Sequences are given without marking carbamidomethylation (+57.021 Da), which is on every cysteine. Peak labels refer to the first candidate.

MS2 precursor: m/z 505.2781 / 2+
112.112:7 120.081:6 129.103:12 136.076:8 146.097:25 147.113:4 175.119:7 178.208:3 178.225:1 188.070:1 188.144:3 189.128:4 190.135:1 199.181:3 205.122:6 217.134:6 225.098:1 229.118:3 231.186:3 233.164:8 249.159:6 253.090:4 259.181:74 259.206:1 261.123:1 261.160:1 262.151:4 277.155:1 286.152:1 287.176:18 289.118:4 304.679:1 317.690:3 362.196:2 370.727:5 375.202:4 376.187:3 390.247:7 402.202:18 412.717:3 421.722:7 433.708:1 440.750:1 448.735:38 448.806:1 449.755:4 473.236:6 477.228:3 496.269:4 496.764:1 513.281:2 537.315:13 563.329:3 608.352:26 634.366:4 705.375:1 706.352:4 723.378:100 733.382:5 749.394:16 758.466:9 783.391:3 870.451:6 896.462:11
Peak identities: none made
Best candidate: no reliable match

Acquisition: The sample: run type: standard; material: synthetic tryptic peptide pool. The mass spectrometer used was Orbitrap Fusion ETD, with HCD as the fragmentation method. The sample consists of synthetic peptides.